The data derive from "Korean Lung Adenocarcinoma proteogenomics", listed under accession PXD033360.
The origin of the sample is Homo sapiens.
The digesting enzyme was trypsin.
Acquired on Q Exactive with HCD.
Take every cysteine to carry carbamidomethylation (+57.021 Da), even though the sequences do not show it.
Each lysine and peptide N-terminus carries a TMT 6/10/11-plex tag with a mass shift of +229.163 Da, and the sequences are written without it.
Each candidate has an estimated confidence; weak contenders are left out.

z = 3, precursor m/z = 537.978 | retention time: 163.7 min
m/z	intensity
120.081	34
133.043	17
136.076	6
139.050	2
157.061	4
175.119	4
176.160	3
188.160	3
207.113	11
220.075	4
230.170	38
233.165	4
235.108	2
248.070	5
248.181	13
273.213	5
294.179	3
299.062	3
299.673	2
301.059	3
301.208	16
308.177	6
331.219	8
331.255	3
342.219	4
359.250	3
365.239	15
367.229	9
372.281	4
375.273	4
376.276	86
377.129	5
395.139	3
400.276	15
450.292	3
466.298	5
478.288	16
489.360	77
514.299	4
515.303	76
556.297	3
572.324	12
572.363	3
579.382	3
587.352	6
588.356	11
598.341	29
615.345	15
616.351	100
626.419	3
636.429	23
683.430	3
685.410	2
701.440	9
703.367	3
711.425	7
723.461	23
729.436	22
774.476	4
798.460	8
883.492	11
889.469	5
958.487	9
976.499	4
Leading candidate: AVDTICSFLK
Probability correct: 99%
Modifications: only the fixed ones; Protein's organism: Homo sapiens; Measured neutral mass: 1610.912 Da; Order not fixed by the main ion series: none
Ions assigned:
- b_4, 616.351
- y_1, 376.276
- y_2, 489.360
- b_3, 515.303
- intact tag, 230.170
- immonium F, 120.081
- b_4-H2O, 598.341
- y_3, 636.429
- y_4, 723.461
- b_5, 729.436
- immonium C(cam), 133.043
- b_1, 301.208
- b_2, 400.276
- y_5, 883.492
- a_4, 588.356
- internal SF-CO, 207.113
- b_7-H2O, 958.487
- a_5, 701.440
- b_5-H2O, 711.425
- a_1, 273.213
- internal CSF-H2O, 377.129
- internal CS, 248.070
- b_6, 889.469
- internal CS-CO, 220.075
- a_2, 372.281
- b_7, 976.499
- y_1-NH3, 359.250
- internal CSF, 395.139
- internal SF, 235.108